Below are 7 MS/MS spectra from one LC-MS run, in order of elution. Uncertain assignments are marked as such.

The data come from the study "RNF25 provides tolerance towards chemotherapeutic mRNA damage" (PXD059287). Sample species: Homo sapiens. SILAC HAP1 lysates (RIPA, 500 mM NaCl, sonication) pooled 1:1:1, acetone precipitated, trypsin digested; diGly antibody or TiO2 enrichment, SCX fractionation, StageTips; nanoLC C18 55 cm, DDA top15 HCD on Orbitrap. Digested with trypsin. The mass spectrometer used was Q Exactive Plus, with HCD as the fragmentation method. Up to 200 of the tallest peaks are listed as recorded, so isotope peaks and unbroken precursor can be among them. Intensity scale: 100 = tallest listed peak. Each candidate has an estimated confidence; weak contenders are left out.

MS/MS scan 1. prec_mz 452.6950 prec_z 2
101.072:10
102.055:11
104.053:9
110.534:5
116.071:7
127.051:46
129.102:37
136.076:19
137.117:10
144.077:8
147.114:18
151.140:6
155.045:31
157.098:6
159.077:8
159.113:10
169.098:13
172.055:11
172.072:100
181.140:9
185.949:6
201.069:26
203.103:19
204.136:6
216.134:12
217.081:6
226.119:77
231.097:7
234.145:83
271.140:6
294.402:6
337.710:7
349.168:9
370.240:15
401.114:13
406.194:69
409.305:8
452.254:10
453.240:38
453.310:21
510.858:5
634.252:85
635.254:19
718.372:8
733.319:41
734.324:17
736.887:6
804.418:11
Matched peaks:
147.114,y1
234.145,y2
349.168,y3
406.194,y4
634.252,y5
733.319,y6
172.072,b2
271.140,b3
129.102,y1-18
216.134,y2-18
155.045,b2-17
144.077,a2
401.114,internal C[+125.0477]GD
635.254,y5+i
734.324,y6+i
Peptide call: GNVC[+125.0477]GDSK
Confidence in the match: good, 90%
Precursor neutral mass: 903.375 Da

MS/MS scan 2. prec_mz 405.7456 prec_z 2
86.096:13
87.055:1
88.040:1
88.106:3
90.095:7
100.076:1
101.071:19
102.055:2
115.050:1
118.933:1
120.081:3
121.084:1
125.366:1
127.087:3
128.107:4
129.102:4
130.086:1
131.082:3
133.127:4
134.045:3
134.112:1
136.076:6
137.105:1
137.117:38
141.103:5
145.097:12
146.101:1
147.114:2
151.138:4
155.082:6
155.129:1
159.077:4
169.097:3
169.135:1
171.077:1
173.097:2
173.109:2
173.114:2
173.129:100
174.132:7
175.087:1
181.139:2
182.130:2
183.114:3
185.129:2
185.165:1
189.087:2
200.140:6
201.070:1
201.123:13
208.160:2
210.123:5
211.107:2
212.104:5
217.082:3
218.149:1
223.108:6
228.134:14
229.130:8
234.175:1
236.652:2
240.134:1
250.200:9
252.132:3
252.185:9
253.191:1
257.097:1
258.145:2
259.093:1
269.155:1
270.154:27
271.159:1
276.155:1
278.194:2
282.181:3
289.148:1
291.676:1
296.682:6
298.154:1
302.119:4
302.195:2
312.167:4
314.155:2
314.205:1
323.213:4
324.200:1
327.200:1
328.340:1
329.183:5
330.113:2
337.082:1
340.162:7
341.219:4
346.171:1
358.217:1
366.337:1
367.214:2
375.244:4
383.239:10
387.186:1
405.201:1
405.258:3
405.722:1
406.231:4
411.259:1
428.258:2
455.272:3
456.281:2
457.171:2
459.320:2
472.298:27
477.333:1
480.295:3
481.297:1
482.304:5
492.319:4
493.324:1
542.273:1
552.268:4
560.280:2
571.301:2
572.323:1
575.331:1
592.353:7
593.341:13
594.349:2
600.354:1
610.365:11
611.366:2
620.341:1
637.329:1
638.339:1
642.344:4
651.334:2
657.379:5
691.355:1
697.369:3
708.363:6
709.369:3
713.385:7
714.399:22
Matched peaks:
147.114,y1
383.239,y3
610.365,y5
201.123,b2
428.258,b4
129.102,y1-18
130.086,y1-17
593.341,y5-17
183.114,b2-18
173.129,a2
329.183,internal TNL
86.096,L/I immonium
87.055,N immonium
174.132,a2+i
594.349,y5-17+i
611.366,y5+i
Peptide call: VTNLHVK
Confidence in the match: speculative, 25%
Next best: other (fair, 75%)
Precursor neutral mass: 809.477 Da
Probably mixed in: TGVFEEK/2 at m/z 405.21, with b2 159.077, b3 258.145, y2 276.155, y3 405.201, y4 552.268, y5 651.334

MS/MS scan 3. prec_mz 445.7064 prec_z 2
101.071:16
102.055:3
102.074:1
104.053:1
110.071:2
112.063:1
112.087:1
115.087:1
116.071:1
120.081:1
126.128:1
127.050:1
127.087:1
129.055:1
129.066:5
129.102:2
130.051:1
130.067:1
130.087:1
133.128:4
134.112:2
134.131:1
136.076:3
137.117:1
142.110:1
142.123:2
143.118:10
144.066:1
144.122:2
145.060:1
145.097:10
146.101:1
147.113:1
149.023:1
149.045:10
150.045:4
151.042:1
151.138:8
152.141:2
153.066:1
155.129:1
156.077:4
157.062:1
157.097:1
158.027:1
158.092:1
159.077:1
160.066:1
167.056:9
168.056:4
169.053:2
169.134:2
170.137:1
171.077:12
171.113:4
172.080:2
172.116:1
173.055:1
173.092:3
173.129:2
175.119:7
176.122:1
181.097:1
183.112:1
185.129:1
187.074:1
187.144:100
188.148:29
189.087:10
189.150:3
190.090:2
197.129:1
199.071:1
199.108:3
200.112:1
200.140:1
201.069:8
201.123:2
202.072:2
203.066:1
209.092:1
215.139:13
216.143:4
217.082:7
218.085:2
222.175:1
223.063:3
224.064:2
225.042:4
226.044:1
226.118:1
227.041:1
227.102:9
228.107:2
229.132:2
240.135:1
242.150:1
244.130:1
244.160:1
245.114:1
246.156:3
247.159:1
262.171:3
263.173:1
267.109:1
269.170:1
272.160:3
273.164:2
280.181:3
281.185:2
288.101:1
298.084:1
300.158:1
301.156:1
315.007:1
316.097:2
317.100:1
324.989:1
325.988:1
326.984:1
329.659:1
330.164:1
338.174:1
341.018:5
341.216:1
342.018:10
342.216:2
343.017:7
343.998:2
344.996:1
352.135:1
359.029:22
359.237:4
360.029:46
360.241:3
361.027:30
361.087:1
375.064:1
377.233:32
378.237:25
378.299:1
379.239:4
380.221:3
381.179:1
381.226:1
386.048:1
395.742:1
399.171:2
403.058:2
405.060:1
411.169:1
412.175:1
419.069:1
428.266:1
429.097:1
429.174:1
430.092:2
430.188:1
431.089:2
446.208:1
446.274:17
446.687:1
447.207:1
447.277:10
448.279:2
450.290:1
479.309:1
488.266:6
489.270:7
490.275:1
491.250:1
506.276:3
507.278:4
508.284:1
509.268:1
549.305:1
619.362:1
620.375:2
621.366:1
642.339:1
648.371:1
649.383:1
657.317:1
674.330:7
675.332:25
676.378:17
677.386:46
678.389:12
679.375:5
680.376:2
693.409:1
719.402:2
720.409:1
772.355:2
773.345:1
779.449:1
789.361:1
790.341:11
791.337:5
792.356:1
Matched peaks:
175.119,y1
246.156,y2
359.237,y3
674.330,y5
789.361,y6
217.082,b2
158.092,y1-17
229.132,y2-17
342.216,y3-17
428.266,y4-18
199.071,b2-18
189.087,a2
112.087,R-17 immonium
176.122,y1+i
190.090,a2+i
218.085,b2+i
Peptide call: TDC[+125.0477]SLAR
Confidence in the match: good, 90%
Precursor neutral mass: 889.398 Da

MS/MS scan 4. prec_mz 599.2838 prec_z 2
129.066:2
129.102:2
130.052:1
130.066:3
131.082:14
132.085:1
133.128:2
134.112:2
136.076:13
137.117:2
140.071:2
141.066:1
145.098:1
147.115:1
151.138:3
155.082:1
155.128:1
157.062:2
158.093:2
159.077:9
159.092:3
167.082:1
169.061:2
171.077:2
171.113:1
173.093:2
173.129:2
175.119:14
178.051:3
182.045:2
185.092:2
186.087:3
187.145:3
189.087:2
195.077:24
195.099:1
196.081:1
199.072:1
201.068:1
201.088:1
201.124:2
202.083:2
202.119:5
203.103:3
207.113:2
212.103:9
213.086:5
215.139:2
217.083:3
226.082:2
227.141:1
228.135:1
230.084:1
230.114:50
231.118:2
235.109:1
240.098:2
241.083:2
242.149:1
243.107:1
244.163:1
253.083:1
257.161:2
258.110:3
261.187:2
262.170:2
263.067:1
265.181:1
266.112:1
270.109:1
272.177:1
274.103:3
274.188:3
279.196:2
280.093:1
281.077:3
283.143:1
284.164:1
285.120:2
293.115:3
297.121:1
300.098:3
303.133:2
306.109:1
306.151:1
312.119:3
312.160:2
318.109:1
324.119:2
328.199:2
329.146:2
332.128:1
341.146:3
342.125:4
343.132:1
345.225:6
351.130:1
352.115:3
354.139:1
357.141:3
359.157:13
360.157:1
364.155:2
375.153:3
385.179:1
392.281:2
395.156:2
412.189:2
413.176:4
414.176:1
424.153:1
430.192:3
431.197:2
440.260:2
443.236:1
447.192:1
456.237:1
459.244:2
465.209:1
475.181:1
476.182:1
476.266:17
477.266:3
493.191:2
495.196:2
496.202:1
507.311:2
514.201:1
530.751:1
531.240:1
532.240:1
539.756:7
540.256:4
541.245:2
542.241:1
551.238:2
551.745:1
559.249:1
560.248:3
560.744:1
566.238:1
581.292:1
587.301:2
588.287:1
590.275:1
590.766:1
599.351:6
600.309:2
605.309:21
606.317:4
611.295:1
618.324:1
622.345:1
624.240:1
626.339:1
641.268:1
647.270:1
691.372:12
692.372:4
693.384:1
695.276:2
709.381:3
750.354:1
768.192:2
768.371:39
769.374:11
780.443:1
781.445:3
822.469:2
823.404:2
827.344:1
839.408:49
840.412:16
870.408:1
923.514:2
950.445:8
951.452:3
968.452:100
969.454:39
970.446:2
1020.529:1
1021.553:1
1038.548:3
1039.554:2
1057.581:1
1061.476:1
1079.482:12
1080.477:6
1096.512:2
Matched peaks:
175.119,y1
274.188,y2
345.225,y3
476.266,y4
605.309,y5
768.371,y6
839.408,y7
968.452,y8
1096.512,y9
230.114,b2
359.157,b3
430.192,b4
158.093,y1-17
257.161,y2-17
328.199,y3-17
459.244,y4-17
587.301,y5-18
588.287,y5-17
750.354,y6-18
950.445,y8-18
1079.482,y9-17
539.756,y9-18^2
212.103,b2-18
213.086,b2-17
341.146,b3-18
202.119,a2
590.275,prec-18^2
590.766,prec-17^2
171.113,internal AV
173.093,internal EA-28
201.088,internal EA
207.113,internal AY-28
235.109,internal AY
240.098,internal QE-18
258.110,internal QE
293.115,internal YE
329.146,internal QEA
332.128,internal EMA
424.153,internal YEM
431.197,internal EMAV
493.191,internal EAYE
136.076,Y immonium
231.118,b2+i
360.157,b3+i
477.266,y4+i
540.256,y9-18^2+i
606.317,y5+i
769.374,y6+i
840.412,y7+i
951.452,y8-18+i
969.454,y8+i
1080.477,y9-17+i
Peptide call: TQEAYEMAVR
Confidence in the match: firm, 99%
Calculated mass: 1196.5496 Da
Precursor neutral mass: 1196.553 Da

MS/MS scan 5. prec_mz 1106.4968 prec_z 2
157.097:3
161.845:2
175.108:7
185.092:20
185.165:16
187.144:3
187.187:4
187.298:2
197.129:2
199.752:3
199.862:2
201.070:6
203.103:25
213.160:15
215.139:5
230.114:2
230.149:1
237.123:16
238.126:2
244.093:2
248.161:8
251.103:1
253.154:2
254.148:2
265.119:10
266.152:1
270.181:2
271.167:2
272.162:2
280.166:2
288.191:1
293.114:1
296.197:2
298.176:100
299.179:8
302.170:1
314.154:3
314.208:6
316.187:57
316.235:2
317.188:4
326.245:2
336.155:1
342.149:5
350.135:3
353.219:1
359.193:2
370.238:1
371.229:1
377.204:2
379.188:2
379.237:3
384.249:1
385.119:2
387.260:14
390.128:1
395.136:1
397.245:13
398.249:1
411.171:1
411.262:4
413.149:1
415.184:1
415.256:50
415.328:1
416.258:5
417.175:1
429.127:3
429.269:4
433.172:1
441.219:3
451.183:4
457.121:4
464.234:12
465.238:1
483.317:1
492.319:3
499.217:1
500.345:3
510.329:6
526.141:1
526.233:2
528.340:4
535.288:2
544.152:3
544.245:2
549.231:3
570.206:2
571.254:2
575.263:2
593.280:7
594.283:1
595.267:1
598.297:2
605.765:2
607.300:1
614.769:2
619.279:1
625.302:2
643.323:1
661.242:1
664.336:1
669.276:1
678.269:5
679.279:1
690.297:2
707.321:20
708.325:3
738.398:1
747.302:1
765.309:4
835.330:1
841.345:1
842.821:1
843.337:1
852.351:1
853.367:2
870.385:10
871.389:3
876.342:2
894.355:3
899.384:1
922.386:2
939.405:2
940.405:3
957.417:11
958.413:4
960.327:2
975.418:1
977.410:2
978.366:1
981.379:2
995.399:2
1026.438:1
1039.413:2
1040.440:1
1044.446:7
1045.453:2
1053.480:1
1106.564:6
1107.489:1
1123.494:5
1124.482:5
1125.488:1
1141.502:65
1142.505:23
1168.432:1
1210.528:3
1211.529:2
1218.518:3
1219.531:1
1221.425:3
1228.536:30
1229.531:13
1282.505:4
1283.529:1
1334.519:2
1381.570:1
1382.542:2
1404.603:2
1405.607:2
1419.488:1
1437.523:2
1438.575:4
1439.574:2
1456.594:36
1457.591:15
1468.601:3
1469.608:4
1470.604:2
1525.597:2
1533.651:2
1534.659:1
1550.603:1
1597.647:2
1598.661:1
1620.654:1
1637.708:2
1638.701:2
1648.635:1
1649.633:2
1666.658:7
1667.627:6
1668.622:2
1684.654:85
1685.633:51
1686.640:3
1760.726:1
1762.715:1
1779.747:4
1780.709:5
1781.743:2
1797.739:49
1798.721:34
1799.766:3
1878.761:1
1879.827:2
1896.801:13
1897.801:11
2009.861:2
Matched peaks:
248.161,y2
377.204,y3
464.234,y4
593.280,y5
707.321,y6
870.385,y7
957.417,y8
1044.446,y9
1141.502,y10
571.254,y10^2
1228.536,y11
614.769,y11^2
1456.594,y12
1684.654,y13
842.821,y13^2
1797.739,y14
1896.801,y15
203.103,b2
316.187,b3
415.256,b4
528.340,b5
230.149,y2-18
359.193,y3-18
575.263,y5-18
690.297,y6-17
939.405,y8-18
1026.438,y9-18
1123.494,y10-18
1124.482,y10-17
1210.528,y11-18
605.765,y11-18^2
1438.575,y12-18
1667.627,y13-17
1780.709,y14-17
185.092,b2-18
298.176,b3-18
397.245,b4-18
510.329,b5-18
1053.480,b8-18
175.108,a2
288.191,a3
387.260,a4
500.345,a5
185.165,internal IV-28
187.144,internal TI-28
197.129,internal TI-18
213.160,internal IV
215.139,internal TI
244.093,internal NE
251.103,internal SY
296.197,internal TIV-18
314.154,internal IC[+125.0477]-28
314.208,internal TIV
326.245,internal IVI
342.149,internal IC[+125.0477]
395.136,internal C[+125.0477]SP-18
413.149,internal C[+125.0477]SP
429.127,internal C[+125.0477]C[+125.0477]-28
441.219,internal VIC[+125.0477]
457.121,internal C[+125.0477]C[+125.0477]
526.141,internal C[+125.0477]C[+125.0477]S-18
544.152,internal C[+125.0477]C[+125.0477]S
549.231,internal PSSYN
570.206,internal IC[+125.0477]C[+125.0477]
669.276,internal VIC[+125.0477]C[+125.0477]
678.269,internal PSSYNE
299.179,b3-18+i
317.188,b3+i
398.249,b4-18+i
416.258,b4+i
465.238,y4+i
594.283,y5+i
708.325,y6+i
871.389,y7+i
958.413,y8+i
1045.453,y9+i
1125.488,y10-17+i
1142.505,y10+i
1211.529,y11-18+i
1229.531,y11+i
1439.574,y12-18+i
1457.591,y12+i
1668.622,y13-17+i
1897.801,y15+i
Peptide call: TTIVIC[+125.0477]C[+125.0477]SPSSYNESETK
Confidence in the match: good, 90%
Precursor neutral mass: 2210.979 Da

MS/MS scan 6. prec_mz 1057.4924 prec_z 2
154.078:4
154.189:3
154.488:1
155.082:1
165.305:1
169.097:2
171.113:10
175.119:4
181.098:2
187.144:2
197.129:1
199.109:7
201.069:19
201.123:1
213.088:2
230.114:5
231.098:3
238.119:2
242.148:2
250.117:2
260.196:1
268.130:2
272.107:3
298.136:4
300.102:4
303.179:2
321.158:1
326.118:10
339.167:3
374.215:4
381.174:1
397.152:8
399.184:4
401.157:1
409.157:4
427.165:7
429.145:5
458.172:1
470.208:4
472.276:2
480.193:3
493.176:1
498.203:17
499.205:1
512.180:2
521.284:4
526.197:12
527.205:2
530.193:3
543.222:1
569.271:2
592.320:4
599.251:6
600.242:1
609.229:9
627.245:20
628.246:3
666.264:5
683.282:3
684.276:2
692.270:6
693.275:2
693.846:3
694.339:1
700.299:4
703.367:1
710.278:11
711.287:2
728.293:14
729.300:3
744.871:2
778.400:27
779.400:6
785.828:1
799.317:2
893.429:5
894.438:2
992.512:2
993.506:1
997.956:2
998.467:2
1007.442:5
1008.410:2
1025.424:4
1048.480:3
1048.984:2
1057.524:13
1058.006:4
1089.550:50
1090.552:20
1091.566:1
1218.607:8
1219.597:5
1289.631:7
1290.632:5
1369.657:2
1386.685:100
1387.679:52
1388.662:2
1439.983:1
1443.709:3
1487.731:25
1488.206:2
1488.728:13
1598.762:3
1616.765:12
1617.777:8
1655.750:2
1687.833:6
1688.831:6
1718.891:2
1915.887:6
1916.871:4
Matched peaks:
175.119,y1
303.179,y2
374.215,y3
521.284,y4
592.320,y5
778.400,y6
893.429,y7
1089.550,y9
1289.631,y11
1386.685,y12
693.846,y12^2
1487.731,y13
1616.765,y14
1915.887,y16
199.109,b2
427.165,b3
498.203,b4
627.245,b5
728.293,b6
1025.424,b9
1369.657,y12-17
1598.762,y14-18
997.956,y17-18^2
181.098,b2-18
409.157,b3-18
480.193,b4-18
609.229,b5-18
710.278,b6-18
171.113,a2
470.208,a4
599.251,a5
700.299,a6
1048.480,prec-18^2
169.097,internal PA
197.129,internal PV
213.088,internal ET-18
231.098,internal ET
272.107,internal C[+125.0477]A-28
300.102,internal C[+125.0477]A
326.118,internal PC[+125.0477]
397.152,internal PC[+125.0477]A
429.145,internal C[+125.0477]AE
526.197,internal PC[+125.0477]AE
530.193,internal C[+125.0477]AET
569.271,internal PVDWA
499.205,b4+i
527.205,internal PC[+125.0477]AE+i
628.246,b5+i
711.287,b6-18+i
729.300,b6+i
779.400,y6+i
894.438,y7+i
998.467,y17-18^2+i
1048.984,prec-18^2+i
1090.552,y9+i
1290.632,y11+i
1387.679,y12+i
1488.728,y13+i
1617.777,y14+i
Peptide call: TPC[+125.0477]AETPAEPVDWAFAQR
Confidence in the match: good, 90%
Precursor neutral mass: 2112.970 Da

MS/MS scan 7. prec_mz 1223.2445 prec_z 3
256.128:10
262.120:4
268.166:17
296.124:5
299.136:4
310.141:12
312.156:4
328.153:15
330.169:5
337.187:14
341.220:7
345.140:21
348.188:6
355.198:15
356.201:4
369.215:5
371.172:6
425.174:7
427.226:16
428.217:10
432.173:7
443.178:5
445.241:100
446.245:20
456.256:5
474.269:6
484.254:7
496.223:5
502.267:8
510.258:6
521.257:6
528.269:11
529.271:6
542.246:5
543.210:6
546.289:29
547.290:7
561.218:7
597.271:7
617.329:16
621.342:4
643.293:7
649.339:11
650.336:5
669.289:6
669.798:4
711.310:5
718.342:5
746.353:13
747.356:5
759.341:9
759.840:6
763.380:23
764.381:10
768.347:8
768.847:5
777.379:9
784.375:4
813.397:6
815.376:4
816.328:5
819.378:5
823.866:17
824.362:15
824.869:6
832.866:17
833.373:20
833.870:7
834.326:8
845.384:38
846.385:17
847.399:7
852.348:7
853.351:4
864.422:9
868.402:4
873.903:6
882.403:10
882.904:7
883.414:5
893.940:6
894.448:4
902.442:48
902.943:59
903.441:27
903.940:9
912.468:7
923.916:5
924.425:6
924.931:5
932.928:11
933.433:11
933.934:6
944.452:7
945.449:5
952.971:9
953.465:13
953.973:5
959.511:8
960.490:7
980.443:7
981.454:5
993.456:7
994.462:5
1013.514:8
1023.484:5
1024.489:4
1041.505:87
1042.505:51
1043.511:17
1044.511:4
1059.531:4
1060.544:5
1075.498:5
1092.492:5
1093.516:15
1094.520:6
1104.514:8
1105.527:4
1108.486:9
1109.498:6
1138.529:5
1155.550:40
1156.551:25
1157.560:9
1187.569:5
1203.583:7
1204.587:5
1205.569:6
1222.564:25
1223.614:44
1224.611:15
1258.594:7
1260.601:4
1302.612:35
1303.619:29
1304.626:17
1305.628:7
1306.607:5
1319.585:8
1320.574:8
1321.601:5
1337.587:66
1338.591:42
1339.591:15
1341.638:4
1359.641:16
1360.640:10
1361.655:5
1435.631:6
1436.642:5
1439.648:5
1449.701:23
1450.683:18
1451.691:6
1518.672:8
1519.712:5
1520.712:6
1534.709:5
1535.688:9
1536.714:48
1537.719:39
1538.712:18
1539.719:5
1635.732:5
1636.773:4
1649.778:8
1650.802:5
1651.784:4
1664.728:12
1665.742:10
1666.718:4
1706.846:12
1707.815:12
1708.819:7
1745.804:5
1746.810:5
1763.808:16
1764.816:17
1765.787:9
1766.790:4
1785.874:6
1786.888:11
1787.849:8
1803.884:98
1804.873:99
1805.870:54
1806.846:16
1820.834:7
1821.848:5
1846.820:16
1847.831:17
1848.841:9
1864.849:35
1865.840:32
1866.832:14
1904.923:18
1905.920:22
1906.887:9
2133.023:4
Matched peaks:
348.188,y3
445.241,y4
546.289,y5
617.329,y6
845.384,y7
944.452,y8
1041.505,y9
521.257,y9^2
1155.550,y10
1302.612,y11
1449.701,y12
1536.714,y13
1803.884,y16
902.442,y16^2
1904.923,y17
952.971,y17^2
2133.023,y19
345.140,b3
432.173,b4
561.218,b5
852.348,b8
980.443,b9
1093.516,b10
1337.587,b12
1535.688,b14
768.347,b14^2
1664.728,b15
832.866,b15^2
1763.808,b16
882.403,b16^2
1864.849,b17
932.928,b17^2
427.226,y4-18
428.217,y4-17
1023.484,y9-18
1138.529,y10-17
643.293,y11-17^2
1785.874,y16-18
543.210,b5-18
834.326,b8-18
1075.498,b10-18
1319.585,b12-18
1320.574,b12-17
1518.672,b14-17
759.341,b14-18^2
823.866,b15-18^2
1745.804,b16-18
1846.820,b17-18
923.916,b17-18^2
256.128,internal TPG
262.120,internal FN
268.166,internal PGL
299.136,internal PNS
310.141,internal PTE-18
312.156,internal TEV-18
328.153,internal PTE
330.169,internal TEV
355.198,internal VTPG
369.215,internal TPGL
443.178,internal EDPT
496.223,internal SFFN
502.267,internal PGLSF
528.269,internal PTEVT
597.271,internal PVC[+125.0477]AT
649.339,internal PGLSFF
356.201,internal VTPG+i
446.245,y4+i
529.271,internal PTEVT+i
547.290,y5+i
759.840,b14-18^2+i
768.847,b14^2+i
824.362,b15-18^2+i
824.869,b15-18^2+2i
833.373,b15^2+i
833.870,b15^2+2i
846.385,y7+i
853.351,b8+i
882.904,b16^2+i
902.943,y16^2+i
903.441,y16^2+2i
903.940,y16^2+3i
924.425,b17-18^2+i
924.931,b17-18^2+2i
933.433,b17^2+i
933.934,b17^2+2i
945.449,y8+i
953.465,y17^2+i
953.973,y17^2+2i
981.454,b9+i
1024.489,y9-18+i
1042.505,y9+i
1043.511,y9+2i
1044.511,y9+3i
1094.520,b10+i
1156.551,y10+i
1157.560,y10+2i
1303.619,y11+i
1304.626,y11+2i
1305.628,y11+3i
1338.591,b12+i
1339.591,b12+2i
1537.719,y13+i
1538.712,y13+2i
1539.719,y13+3i
1665.742,b15+i
1746.810,b16-18+i
1764.816,b16+i
1786.888,y16-18+i
1804.873,y16+i
1805.870,y16+2i
1847.831,b17-18+i
1848.841,b17-18+2i
1865.840,b17+i
1866.832,b17+2i
1905.920,y17+i
Peptide call: TQDSEGSFKLEDPTEVTPGLSFFNPVC[+125.0477]ATPNSK
Confidence in the match: good, 90%
Precursor neutral mass: 3666.712 Da